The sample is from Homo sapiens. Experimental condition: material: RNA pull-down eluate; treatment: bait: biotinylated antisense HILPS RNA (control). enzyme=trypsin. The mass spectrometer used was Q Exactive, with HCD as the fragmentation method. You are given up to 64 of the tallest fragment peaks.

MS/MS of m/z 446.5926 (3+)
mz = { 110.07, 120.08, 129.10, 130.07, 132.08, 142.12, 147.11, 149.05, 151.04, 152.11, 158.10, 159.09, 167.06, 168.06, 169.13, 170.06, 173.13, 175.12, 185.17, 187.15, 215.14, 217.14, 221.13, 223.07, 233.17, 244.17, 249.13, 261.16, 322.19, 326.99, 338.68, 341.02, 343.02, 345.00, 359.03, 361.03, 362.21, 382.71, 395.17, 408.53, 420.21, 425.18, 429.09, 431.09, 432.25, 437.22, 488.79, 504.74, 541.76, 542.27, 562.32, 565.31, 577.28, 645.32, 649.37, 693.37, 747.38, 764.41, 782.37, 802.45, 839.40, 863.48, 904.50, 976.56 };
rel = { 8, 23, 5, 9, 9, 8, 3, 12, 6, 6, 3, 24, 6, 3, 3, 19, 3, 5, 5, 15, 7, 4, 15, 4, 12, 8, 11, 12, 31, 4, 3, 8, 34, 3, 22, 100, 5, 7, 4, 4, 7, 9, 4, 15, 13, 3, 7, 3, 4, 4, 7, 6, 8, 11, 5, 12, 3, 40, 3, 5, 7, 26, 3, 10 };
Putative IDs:
  LTFLVAQKDFR | high, 99%
Modified residues: none; Calculated mass: 1336.7503 Da; Precursor error: +4.2 ppm; Share of listed intensity explained: 33%; Bond coverage: 9 of 10; Precursor neutral mass: 1336.756 Da
What each peak is: 120.08 imm. F | 158.10 y1-NH3 | 175.12 y1 | 187.15 a2 | 215.14 b2 | 322.19 y2 | 338.68 y5-NH3++ | 362.21 b3 | 382.71 y6++ | 432.25 y7++ | 437.22 y3 | 488.79 y8++ | 562.32 y9++ | 565.31 y4 | 693.37 y5 | 747.38 y6-NH3 | 764.41 y6 | 863.48 y7 | 976.56 y8